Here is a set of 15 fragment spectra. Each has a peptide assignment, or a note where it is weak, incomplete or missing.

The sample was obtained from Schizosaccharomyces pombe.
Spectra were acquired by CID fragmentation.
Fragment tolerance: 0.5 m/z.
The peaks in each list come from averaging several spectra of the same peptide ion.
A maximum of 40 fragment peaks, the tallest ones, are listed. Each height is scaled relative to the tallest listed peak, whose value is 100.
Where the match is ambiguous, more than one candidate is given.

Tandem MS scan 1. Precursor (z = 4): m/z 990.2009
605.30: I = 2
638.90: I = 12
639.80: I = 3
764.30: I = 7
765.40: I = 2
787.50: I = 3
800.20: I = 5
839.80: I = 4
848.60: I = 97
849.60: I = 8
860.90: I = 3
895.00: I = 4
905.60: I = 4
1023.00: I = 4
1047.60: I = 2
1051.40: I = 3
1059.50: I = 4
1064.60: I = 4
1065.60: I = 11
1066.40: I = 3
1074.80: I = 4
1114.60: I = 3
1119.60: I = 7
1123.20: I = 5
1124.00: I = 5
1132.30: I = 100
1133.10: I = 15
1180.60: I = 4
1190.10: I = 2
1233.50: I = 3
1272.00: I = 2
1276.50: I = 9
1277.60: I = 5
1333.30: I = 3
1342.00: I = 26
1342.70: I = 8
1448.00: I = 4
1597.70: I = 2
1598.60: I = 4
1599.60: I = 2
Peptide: KEEFAPSSSTPSADSAKPETTNPPPQPQASEPM[Oxidation]EEDK
ID confidence: fairly high, 90%
Ions assigned:
- b5, 605.30
- y11 2+, 638.90
- y6, 764.30
- y6 isotope, 765.40
- y15 2+, 848.60
- b17 2+, 860.90
- y16 2+, 905.60
- y9, 1051.40
- b10, 1064.60
- b31 3+, 1065.60
- y20 2+, 1119.60
- b22 2+, 1132.30
- b23 2+, 1180.60
- y11, 1276.50
- b26 2+, 1342.00
- b31 2+, 1597.70
- y14, 1598.60
- y14 isotope, 1599.60

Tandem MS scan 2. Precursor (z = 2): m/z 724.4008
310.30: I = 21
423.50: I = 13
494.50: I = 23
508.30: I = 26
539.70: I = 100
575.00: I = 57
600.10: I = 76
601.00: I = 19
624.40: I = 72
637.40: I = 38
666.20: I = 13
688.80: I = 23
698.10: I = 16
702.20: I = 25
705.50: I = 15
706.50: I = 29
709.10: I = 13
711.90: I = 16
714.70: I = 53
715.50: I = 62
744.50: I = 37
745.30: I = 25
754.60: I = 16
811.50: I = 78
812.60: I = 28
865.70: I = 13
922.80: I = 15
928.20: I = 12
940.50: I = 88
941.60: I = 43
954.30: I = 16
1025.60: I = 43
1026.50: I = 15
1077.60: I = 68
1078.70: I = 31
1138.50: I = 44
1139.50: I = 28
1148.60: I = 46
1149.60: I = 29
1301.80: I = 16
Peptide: SIVAHEGFLALYK
ID confidence: high, 99%
Ions assigned:
- y2, 310.30
- y4, 494.50
- b5, 508.30
- y9 2+, 539.70
- y10 2+, 575.00
- y11 2+, 624.40
- b6, 637.40
- prec-H2O 2+, 715.50
- y6, 754.60
- y7, 811.50
- y7 isotope, 812.60
- y8, 940.50
- y8 isotope, 941.60
- b10, 1025.60
- b10 isotope, 1026.50
- y9, 1077.60
- y9 isotope, 1078.70
- y10, 1148.60
- y10 isotope, 1149.60
- b12, 1301.80

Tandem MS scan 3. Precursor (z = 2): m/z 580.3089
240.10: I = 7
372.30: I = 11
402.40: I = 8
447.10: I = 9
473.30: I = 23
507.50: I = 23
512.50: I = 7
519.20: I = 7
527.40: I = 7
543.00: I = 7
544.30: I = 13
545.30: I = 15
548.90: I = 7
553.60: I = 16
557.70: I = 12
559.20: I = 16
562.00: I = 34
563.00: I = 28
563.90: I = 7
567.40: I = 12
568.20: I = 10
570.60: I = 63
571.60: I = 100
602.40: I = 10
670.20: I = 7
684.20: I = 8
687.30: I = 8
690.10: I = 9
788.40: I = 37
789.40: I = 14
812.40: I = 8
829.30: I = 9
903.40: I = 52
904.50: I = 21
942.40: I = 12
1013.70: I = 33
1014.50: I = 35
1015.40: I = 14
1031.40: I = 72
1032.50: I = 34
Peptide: KQDWEAALAK
ID confidence: high, 99%
Ions assigned:
- b2-NH3, 240.10
- b3, 372.30
- y4, 402.40
- y5, 473.30
- b9 2+ or y9-H2O 2+, 507.50
- prec-H2O 2+, 571.60
- y6, 602.40
- b5-NH3, 670.20
- b5, 687.30
- y7, 788.40
- y7 isotope, 789.40
- b7-NH3, 812.40
- b7, 829.30
- y8, 903.40
- y8 isotope, 904.50
- b8, 942.40
- b9, 1013.70
- y9, 1031.40
- y9 isotope, 1032.50

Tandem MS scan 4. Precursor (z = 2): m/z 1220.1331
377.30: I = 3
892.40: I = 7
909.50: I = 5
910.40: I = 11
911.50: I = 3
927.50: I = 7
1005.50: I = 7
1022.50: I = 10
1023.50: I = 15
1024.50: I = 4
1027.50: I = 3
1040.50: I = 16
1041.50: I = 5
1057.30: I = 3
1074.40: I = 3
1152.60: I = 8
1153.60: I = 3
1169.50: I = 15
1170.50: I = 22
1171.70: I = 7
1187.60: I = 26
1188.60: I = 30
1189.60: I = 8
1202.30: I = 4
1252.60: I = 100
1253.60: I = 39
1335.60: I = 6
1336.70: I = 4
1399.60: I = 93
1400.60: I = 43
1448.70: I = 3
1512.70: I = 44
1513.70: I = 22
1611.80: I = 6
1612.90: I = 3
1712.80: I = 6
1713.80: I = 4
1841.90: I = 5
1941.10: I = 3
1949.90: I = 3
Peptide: LNVGDVETVIFPQNM[Oxidation]YLITTR
ID confidence: high, 99%
Ions assigned:
- y3, 377.30
- b9-H2O, 909.50
- b9-NH3, 910.40
- b9-NH3 isotope, 911.50
- b9, 927.50
- b10-H2O, 1022.50
- b10-NH3, 1023.50
- b10-NH3 isotope, 1024.50
- y8, 1027.50
- b10, 1040.50
- b10 isotope, 1041.50
- b11-H2O, 1169.50
- b11-NH3, 1170.50
- b11-NH3 isotope, 1171.70
- b11, 1187.60
- y10, 1252.60
- y10 isotope, 1253.60
- y11, 1399.60
- y11 isotope, 1400.60
- y12, 1512.70
- y12 isotope, 1513.70
- y13, 1611.80
- y13 isotope, 1612.90
- y14, 1712.80
- y14 isotope, 1713.80
- y15, 1841.90
- y16, 1941.10
- b17, 1949.90

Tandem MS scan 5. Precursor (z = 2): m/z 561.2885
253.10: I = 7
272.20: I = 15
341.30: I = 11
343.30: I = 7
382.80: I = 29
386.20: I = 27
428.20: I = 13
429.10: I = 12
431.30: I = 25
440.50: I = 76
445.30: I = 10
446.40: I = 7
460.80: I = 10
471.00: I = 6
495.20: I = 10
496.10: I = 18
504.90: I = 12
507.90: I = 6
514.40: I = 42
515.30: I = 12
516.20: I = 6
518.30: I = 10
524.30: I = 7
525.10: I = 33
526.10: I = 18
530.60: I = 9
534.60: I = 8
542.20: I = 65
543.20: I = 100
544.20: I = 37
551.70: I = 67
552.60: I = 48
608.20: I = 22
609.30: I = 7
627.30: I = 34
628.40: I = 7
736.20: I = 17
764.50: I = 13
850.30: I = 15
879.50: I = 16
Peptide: LEDHLQNPR
ID confidence: high, 99%
Ions assigned:
- y2, 272.20
- y6 2+, 382.80
- y3, 386.20
- y7 2+, 440.50
- b4, 495.20
- y8 2+, 504.90
- y4, 514.40
- y4 isotope, 515.30
- b5, 608.20
- y5, 627.30
- y5 isotope, 628.40
- b6, 736.20
- y6, 764.50
- b7, 850.30
- y7, 879.50

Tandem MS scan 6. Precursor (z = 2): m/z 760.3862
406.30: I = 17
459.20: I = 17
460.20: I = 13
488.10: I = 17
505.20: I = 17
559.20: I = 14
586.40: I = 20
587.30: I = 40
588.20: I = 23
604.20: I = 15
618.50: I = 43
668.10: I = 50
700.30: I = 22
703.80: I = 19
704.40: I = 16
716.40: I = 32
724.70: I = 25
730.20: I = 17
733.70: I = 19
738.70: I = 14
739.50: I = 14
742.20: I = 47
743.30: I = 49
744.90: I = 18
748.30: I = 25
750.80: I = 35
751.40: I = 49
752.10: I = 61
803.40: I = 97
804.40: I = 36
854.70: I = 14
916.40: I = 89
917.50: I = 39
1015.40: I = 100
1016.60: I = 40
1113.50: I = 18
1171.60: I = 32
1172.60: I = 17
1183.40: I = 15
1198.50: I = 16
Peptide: NAYGVVISEQHFR
ID confidence: high, 99%
Ions assigned:
- b4, 406.30
- y3, 459.20
- b5-NH3, 488.10
- b5, 505.20
- y10 2+ or b6-H2O, 586.40
- y4, 587.30
- b6, 604.20
- y11 2+, 668.10
- b7-NH3, 700.30
- y12 2+, 703.80
- y5, 716.40
- prec-H2O 2+, 751.40
- y6, 803.40
- y7, 916.40
- y7 isotope, 917.50
- y8, 1015.40
- y8 isotope, 1016.60
- y10, 1171.60
- y10 isotope, 1172.60
- b11, 1198.50

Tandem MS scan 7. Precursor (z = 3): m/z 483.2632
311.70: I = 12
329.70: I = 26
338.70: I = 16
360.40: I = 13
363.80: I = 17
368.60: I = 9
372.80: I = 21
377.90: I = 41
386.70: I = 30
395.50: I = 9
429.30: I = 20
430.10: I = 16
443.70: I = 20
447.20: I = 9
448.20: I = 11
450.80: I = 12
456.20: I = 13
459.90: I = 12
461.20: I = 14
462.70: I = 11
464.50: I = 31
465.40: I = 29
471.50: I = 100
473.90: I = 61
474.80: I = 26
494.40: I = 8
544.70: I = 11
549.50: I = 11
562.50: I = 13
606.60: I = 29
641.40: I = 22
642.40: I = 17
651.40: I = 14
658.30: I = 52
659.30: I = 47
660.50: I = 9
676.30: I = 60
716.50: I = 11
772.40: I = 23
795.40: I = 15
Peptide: KQATETINTTVNK
ID confidence: high, 99%
Ions assigned:
- y6 2+, 338.70
- b7-H2O 2+, 377.90
- b7 2+, 386.70
- y7 2+, 395.50
- b4, 429.30
- b8 2+, 443.70
- y4, 461.20
- b9 2+, 494.40
- b10 2+, 544.70
- b12 2+ or y12-H2O 2+, 651.40
- y6, 676.30
- b7, 772.40

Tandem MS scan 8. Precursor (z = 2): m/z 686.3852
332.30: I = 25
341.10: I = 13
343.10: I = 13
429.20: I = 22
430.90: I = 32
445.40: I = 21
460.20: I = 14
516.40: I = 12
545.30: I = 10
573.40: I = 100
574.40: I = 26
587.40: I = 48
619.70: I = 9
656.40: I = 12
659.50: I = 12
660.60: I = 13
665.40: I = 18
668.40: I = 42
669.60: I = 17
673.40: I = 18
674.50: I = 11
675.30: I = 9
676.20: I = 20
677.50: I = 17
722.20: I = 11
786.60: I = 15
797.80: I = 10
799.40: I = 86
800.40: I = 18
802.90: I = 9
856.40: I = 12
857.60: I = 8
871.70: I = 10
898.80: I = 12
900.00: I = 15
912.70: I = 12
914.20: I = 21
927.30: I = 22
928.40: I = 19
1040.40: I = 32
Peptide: Q[Gln->pyro-Glu]ANYILLGAINAK
ID confidence: high, 98%
Ions assigned:
- y3, 332.30
- y4, 445.40
- b4, 460.20
- y5, 516.40
- a5, 545.30
- y6, 573.40
- y6 isotope, 574.40
- b6-H2O, 668.40
- b6-H2O isotope, 669.60
- prec-H2O 2+, 677.50
- y8 or b7, 799.40
- b8, 856.40
- b8 isotope, 857.60
- y9, 912.70
- b10, 1040.40

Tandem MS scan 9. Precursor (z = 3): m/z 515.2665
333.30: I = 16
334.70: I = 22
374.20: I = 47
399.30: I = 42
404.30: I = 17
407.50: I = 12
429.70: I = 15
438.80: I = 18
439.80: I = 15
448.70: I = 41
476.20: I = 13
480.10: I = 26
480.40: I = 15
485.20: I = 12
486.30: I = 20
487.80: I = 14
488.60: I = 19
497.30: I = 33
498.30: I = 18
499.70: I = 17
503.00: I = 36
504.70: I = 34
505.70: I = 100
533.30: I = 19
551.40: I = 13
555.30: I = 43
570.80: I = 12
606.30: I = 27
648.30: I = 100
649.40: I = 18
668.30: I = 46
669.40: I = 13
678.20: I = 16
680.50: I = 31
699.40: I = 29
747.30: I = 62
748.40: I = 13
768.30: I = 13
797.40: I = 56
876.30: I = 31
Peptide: KSPELLEVDEAGEK
ID confidence: high, 99%
Ions assigned:
- y3, 333.30
- b6 2+, 334.70
- y7 2+, 374.20
- b7 2+, 399.30
- y4, 404.30
- y8 2+, 438.80
- b8 2+, 448.70
- y5, 533.30
- b5, 555.30
- b10 2+, 570.80
- b11 2+, 606.30
- y6, 648.30
- y6 isotope, 649.40
- b6, 668.30
- b6 isotope, 669.40
- b13 2+ or y13-H2O 2+, 699.40
- y7, 747.30
- y7 isotope, 748.40
- b7, 797.40
- y8, 876.30

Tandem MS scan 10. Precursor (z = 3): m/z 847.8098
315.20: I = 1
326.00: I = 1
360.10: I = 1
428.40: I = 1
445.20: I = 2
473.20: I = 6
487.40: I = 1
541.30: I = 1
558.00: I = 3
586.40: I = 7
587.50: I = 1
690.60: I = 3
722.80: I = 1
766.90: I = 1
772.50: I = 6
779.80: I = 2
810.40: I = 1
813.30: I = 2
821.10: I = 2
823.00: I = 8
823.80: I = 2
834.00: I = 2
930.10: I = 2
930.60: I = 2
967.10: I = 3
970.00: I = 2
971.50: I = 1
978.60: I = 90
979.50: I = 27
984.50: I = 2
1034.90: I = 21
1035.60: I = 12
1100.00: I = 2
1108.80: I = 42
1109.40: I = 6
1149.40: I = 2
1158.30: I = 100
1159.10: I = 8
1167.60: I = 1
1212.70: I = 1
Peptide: IIVFLPTISMVDFVGGVLENHLK
ID confidence: fairly high, 90%
Ions assigned:
- b4, 473.20
- b5, 586.40
- b5 isotope, 587.50
- y19 3+, 690.60
- y21 3+, 772.50
- y15 2+, 823.00
- y18 2+, 978.60
- b9, 984.50
- y19 2+, 1034.90
- y20 2+, 1108.80
- y21 2+, 1158.30

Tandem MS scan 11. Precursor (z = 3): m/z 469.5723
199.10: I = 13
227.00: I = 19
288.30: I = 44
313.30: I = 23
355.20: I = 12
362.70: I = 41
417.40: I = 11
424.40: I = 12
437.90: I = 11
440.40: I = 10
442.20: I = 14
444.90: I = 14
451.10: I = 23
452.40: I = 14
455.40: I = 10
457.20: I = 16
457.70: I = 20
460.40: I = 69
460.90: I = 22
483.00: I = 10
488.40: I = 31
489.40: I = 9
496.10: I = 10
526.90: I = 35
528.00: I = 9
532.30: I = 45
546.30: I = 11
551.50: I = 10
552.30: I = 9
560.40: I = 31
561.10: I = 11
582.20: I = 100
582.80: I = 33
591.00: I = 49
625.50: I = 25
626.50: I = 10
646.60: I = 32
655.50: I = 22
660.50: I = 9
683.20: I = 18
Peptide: PEQAQEVHAEIR
ID confidence: high, 99%
Ions assigned:
- a2, 199.10
- b2, 227.00
- y2, 288.30
- y5 2+, 313.30
- b3, 355.20
- y6 2+, 362.70
- y3, 417.40
- b8 2+, 460.40
- y4, 488.40
- y4 isotope, 489.40
- b9 2+, 496.10
- y9 2+, 526.90
- b10-H2O 2+, 551.50
- b10 2+, 560.40
- y10 2+, 591.00
- y5, 625.50
- y5 isotope, 626.50
- y11 2+, 655.50
- b6, 683.20

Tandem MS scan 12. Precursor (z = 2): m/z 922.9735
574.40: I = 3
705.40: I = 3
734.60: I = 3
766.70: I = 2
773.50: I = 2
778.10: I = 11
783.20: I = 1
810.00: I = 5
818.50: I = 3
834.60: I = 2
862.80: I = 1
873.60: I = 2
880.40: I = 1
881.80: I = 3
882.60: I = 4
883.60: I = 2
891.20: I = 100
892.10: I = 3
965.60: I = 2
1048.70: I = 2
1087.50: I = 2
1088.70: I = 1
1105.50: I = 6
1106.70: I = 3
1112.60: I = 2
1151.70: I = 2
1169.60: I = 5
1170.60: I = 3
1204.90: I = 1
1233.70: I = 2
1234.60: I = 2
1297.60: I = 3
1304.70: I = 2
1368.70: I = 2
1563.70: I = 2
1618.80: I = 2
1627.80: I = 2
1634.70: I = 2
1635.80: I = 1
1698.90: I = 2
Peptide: IISYAQGFM[Oxidation]LMREAAK
ID confidence: medium, 75%
Close rivals: IISYAQGFMLM[Oxidation]REAAK, very low, 15%
The doubt is over which residue is modified.
Ions assigned, assuming the first:
- y5, 574.40
- y13 2+, 766.70
- y14 2+, 810.00
- y7, 818.50
- y10, 1169.60
- y10 isotope, 1170.60
- y11, 1297.60
- y12, 1368.70
- b14, 1627.80
- b15, 1698.90

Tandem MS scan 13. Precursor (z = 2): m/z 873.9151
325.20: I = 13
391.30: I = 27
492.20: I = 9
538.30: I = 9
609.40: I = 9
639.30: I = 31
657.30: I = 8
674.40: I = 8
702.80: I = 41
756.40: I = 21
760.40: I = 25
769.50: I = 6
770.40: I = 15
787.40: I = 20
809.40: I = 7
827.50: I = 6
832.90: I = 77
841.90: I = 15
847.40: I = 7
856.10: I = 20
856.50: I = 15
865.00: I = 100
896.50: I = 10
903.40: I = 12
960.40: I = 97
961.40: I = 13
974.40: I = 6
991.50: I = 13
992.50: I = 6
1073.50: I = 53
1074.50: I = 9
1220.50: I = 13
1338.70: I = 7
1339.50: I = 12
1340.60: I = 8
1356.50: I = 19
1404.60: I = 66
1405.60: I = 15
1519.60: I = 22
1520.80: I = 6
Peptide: QVDPSFLGFM[Oxidation]AM[Oxidation]PFK
ID confidence: high, 99%
Ions assigned:
- b3-H2O, 325.20
- y3, 391.30
- y4, 538.30
- y5, 609.40
- b6-NH3, 657.30
- b6, 674.40
- y12 2+, 702.80
- y6, 756.40
- y13 2+, 760.40
- b7-H2O, 769.50
- b7-NH3, 770.40
- b7, 787.40
- b8-NH3, 827.50
- prec-H2O 2+, 865.00
- y7, 903.40
- y8, 960.40
- y8 isotope, 961.40
- b9-NH3, 974.40
- b9, 991.50
- b9 isotope, 992.50
- y9, 1073.50
- y9 isotope, 1074.50
- y10, 1220.50
- b12-H2O, 1338.70
- b12-NH3, 1339.50
- b12-NH3 isotope, 1340.60
- b12, 1356.50
- y12, 1404.60
- y12 isotope, 1405.60
- y13, 1519.60

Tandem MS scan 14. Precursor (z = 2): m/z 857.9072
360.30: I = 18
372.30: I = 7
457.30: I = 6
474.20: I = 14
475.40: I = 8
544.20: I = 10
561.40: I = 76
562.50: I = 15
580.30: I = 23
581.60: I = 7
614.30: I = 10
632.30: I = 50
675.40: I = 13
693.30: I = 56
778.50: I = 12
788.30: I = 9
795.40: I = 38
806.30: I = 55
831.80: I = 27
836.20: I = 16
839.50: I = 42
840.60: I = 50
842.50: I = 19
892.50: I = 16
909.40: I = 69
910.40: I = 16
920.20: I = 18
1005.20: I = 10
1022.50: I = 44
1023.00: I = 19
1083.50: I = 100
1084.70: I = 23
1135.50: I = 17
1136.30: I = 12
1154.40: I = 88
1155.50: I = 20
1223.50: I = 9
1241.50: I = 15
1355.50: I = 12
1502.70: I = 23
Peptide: Q[Gln->pyro-Glu]PIEEILNYASNFGH
ID confidence: high, 99%
Ions assigned:
- y3, 360.30
- y4-NH3, 457.30
- y4, 474.20
- y5-NH3, 544.20
- y5, 561.40
- y5 isotope, 562.50
- b5, 580.30
- y6-H2O, 614.30
- y6, 632.30
- b6-H2O, 675.40
- b6, 693.30
- a7 or y7-NH3, 778.50
- b7-H2O, 788.30
- y7, 795.40
- b7, 806.30
- a8 or y8-NH3, 892.50
- y8, 909.40
- y8 isotope, 910.40
- y9, 1022.50
- b9, 1083.50
- b9 isotope, 1084.70
- y10, 1135.50
- y10 isotope, 1136.30
- b10, 1154.40
- b10 isotope, 1155.50
- b11-H2O, 1223.50
- b11, 1241.50
- b12, 1355.50
- b13, 1502.70

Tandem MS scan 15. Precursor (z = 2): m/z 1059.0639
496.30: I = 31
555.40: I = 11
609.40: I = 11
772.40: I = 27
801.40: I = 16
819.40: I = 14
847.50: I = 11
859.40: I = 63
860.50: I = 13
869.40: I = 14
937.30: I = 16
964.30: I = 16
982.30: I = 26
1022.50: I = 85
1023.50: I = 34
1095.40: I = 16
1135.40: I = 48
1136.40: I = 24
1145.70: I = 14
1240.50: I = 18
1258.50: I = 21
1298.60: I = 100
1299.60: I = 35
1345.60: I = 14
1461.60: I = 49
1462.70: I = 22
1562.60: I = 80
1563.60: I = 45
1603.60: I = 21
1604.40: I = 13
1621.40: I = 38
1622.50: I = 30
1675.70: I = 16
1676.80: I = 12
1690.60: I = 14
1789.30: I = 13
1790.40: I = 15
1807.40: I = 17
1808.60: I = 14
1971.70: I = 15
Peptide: ILSQITYYLYSYLSVYK
ID confidence: high, 99%
Ions assigned:
- y4, 496.30
- b5, 555.40
- y5, 609.40
- y6, 772.40
- b7-H2O, 801.40
- b7, 819.40
- y7, 859.40
- y7 isotope, 860.50
- b8-H2O, 964.30
- b8, 982.30
- y8, 1022.50
- y8 isotope, 1023.50
- b9, 1095.40
- y9, 1135.40
- y9 isotope, 1136.40
- b10-H2O, 1240.50
- b10, 1258.50
- y10, 1298.60
- y10 isotope, 1299.60
- b11, 1345.60
- y11, 1461.60
- y11 isotope, 1462.70
- y12, 1562.60
- y12 isotope, 1563.60
- b13-H2O, 1603.60
- b13-H2O isotope, 1604.40
- y13, 1675.70
- y13 isotope, 1676.80
- b14-H2O, 1690.60